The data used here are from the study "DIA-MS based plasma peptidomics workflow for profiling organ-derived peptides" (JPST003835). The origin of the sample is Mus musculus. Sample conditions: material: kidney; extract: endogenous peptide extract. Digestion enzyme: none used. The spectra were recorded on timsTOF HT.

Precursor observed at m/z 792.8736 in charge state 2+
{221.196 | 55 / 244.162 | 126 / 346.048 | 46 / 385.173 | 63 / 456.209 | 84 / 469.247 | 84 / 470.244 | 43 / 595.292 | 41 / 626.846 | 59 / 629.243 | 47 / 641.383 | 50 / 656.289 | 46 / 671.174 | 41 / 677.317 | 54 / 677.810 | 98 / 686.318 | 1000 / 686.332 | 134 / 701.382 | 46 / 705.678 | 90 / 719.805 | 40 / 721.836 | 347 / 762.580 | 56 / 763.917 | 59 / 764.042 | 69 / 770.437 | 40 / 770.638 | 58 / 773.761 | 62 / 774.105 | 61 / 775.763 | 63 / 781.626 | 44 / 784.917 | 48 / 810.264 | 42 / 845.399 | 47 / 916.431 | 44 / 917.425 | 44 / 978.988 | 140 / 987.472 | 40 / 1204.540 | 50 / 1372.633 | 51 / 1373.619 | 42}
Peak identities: 244.16 -> y2; 845.40 -> y7; 916.43 -> y8; 987.47 -> y9; 686.32 -> y13++; 721.84 -> y14++; 469.25 -> b6; 677.32 -> y13-H2O++; 677.81 -> y13-NH3++; 385.17 -> PASE internal; 456.21 -> PASEA internal
Possible sequences: {"AAAPASEAAEEEDVPK": 0.90}
Modified residues: none
Chemical formula: C66H105N17O28
Theoretical neutral mass: 1583.7315 Da
Intensity explained: 54%
Source protein: Large ribosomal subunit protein bL12m (Mrpl12, Q9DB15)
Species: Mus musculus
Observed mass: 1583.733 Da
Residues the ladder does not order: P4-S6, E10-V14, P15-K16